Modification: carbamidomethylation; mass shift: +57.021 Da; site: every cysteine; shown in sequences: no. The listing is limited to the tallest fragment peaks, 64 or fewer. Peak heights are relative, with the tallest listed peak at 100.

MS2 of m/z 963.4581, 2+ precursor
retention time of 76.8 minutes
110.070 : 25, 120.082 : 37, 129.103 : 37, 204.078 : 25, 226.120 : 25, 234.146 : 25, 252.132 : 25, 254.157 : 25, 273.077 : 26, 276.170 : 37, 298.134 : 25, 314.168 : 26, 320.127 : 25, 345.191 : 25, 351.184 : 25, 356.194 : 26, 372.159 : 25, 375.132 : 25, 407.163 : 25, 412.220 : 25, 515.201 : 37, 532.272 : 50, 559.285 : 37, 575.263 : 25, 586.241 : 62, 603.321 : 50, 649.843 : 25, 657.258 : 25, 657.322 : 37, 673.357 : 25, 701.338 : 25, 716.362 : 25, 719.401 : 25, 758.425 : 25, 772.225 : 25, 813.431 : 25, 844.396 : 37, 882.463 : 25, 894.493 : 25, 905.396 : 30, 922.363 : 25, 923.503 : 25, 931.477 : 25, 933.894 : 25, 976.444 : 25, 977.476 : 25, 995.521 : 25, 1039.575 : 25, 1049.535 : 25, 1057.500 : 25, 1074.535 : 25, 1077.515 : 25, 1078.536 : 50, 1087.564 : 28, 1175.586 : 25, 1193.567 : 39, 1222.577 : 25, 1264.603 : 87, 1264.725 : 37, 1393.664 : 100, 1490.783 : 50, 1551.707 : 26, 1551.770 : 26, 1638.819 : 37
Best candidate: SSLSSAEADFSQLAELDR, 0.90
Modified residues: none
Calculated monoisotopic mass: 1924.9014 Da
Explained intensity: 26%
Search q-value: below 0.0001
Protein match: Spectrin alpha, non-erythrocytic 1 (LOC109054846, A0A8C1PV17)
Location: 2157-2174
Protein's organism: Cyprinus carpio
Observed mass: 1924.902 Da
Peak labels: y4 532.272, y5 603.321, y8 931.477, y9 1078.536, y10 1193.567, y11 1264.603, y12 1393.664, y14 1551.707, y10-18 1175.586, int. LAE 314.168, immonium F 120.082

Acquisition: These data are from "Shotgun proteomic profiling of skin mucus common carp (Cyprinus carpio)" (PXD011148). Biological source: Cyprinus carpio. Digestion enzyme: trypsin. Recorded on TripleTOF 5600.